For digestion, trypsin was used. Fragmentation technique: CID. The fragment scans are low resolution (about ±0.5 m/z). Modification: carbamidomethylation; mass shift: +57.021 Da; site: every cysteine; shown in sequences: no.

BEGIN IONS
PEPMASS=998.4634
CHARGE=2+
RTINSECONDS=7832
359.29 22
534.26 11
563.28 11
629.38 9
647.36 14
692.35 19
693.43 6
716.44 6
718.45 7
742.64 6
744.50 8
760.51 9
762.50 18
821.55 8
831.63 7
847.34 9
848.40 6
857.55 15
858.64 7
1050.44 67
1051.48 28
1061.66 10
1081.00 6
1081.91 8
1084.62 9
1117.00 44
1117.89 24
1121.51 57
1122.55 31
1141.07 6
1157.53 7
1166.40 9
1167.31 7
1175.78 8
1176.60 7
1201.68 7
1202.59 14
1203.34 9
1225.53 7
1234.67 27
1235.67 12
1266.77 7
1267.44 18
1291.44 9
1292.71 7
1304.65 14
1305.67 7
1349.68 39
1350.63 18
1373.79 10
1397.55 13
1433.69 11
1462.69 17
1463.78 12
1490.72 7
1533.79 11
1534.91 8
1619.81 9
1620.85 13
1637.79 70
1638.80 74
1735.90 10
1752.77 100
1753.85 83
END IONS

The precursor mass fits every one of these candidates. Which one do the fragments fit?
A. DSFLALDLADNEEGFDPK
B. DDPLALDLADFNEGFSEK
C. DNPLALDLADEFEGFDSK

Answer: A
Number of matched b and y ions: 20 for A, 1 for B and 2 for C.

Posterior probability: 90%
Other candidates: DSFIALDLADNEEGFDPK [10%]
Fragment matches for the first candidate: y3 at 359.29; b5 at 534.26; y5 at 563.28; b6-18 at 629.38; b6 at 647.36; y6 at 692.35; y6 M+1 at 693.43; b7-18 at 744.50; b7 at 762.50; y7 at 821.55; b8-18 at 857.55; b8-18 M+1 at 858.64; y9 at 1050.44; y9 M+1 at 1051.48; b10 at 1061.66; y10 at 1121.51; y10 M+1 at 1122.55; b11-18 at 1157.53; b11 at 1175.78; b11 M+1 at 1176.60; y11 at 1234.67; y11 M+1 at 1235.67; b12 at 1304.65; b12 M+1 at 1305.67; y12 at 1349.68; y12 M+1 at 1350.63; b13 at 1433.69; y13 at 1462.69; y13 M+1 at 1463.78; b14 at 1490.72; y14 at 1533.79; y14 M+1 at 1534.91; b15-18 at 1619.81; b15 at 1637.79; b15 M+1 at 1638.80; b16 at 1752.77; b16 M+1 at 1753.85